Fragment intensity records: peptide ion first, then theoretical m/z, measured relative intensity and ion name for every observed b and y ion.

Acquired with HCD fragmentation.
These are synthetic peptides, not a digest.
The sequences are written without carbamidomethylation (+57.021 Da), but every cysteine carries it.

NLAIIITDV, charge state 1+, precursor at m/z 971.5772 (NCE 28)
228.1343 28 b2
233.1132 1 y2
299.1714 69 b3
334.1609 8 y3
412.2554 100 b4
447.2449 4 y4
525.3395 63 b5
560.3290 5 y5
638.4236 16 b6
739.4713 6 b7
854.4982 3 b8

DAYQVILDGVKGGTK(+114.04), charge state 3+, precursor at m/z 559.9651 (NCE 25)
187.0713 52 b2
261.1557 26 y1
302.6743 3 y5^2
350.1347 43 b3
352.2085 2 y6^2
362.2034 7 y2
380.7192 8 y7^2
419.2249 3 y3
438.2327 17 y8^2
476.2463 14 y4
478.1932 35 b4
494.7747 51 y9^2
551.3168 83 y10^2
577.2617 34 b5
600.8510 100 y11^2
604.3413 22 y5
664.8802 69 y12^2
690.3457 11 b6
703.4097 7 y6
709.3698 2 b14^2
746.4119 66 y13^2
760.4312 29 y7
781.9305 2 y14^2
803.4298 3 b7
875.4581 53 y8
975.4782 1 b9
988.5422 42 y9
1101.6262 17 y10
1200.6947 6 y11

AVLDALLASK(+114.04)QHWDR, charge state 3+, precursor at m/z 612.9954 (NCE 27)
171.1128 23 b2
175.1190 4 y1
284.1969 5 b3
290.1459 2 y2
399.2238 3 b4
470.2609 4 b5
476.2252 4 y3
492.2439 2 y6^2
535.7599 10 y7^2
571.2785 25 y8^2
583.3450 4 b6
627.8206 38 y9^2
684.3625 26 y10^2
719.8811 30 y11^2
741.3427 4 y5
777.3946 64 y12^2
833.9366 100 y13^2
883.4708 2 y14^2
983.4806 2 y6
1070.5126 6 y7
1141.5497 8 y8
1254.6338 3 y9

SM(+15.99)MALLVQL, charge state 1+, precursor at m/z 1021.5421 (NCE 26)
260.1605 8 y2
366.1152 5 b3
437.1523 38 b4
472.3130 7 y4
550.2364 78 b5
663.3204 100 b6
762.3889 76 b7
890.4474 19 b8

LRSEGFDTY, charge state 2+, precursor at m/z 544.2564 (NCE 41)
182.0812 73 y1
270.1924 16 b2
283.1288 15 y2
357.2245 6 b3
486.2671 31 b4
543.2885 56 b5
690.3569 21 b6
805.3839 100 b7
906.4316 2 b8

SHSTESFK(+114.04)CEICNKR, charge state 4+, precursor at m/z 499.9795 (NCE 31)
175.1190 18 y1
225.0982 74 b2
289.1474 12 y4^2
303.2139 6 y2
312.1302 11 b3
345.6894 19 y5^2
407.8658 6 y8^3
410.2107 9 y6^2
413.1779 13 b4
417.2568 19 y3
456.8885 15 y9^3
474.2102 5 b11^3
485.8992 5 y10^3
490.2260 100 y7^2
542.2205 27 b5
577.2875 62 y4
611.2950 59 y8^2
629.2526 21 b6
637.2930 4 y14^3
684.8292 27 y9^2
690.3716 21 y5
728.3452 32 y10^2
776.3210 13 b7
792.8665 12 y11^2
819.4141 14 y6
979.4448 18 y7